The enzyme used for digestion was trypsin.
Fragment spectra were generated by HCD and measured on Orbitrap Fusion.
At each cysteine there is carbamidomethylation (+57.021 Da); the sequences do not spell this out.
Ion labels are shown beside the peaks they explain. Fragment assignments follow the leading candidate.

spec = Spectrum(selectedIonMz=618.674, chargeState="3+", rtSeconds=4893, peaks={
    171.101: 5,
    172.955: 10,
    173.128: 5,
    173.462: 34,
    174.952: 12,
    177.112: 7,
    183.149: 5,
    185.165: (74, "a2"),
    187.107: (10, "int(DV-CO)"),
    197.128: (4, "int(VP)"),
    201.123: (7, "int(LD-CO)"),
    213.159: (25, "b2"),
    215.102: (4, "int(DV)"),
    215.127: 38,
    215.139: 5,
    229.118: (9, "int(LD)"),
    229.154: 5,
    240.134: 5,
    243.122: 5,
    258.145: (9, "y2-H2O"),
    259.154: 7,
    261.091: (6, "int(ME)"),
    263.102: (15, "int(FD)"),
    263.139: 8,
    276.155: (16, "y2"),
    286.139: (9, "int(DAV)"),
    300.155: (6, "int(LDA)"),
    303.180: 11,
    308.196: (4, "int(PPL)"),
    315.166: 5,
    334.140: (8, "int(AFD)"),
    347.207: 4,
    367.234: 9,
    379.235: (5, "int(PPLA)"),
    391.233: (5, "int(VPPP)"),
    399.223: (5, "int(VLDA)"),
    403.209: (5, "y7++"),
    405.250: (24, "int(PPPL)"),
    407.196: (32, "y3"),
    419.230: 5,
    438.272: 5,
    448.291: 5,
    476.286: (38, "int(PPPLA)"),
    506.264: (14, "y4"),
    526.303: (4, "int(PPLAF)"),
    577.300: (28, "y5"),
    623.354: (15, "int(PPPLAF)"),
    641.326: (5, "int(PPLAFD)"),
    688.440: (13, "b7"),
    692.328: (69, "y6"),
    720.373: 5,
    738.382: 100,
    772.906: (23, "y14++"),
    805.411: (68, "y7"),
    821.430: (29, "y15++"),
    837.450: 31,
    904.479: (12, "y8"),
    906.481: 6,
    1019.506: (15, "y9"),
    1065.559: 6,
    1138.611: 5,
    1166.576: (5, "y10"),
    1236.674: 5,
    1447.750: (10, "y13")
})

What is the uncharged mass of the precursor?
1853.000 Da = 3 × (m/z − 1.00728).

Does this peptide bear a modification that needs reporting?
No, nothing to report.

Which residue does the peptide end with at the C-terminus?
That is lysine (K).

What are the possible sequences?
LVPPPLAFDVLDAVMEK
Match probability: 99%

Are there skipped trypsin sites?
Zero missed sites.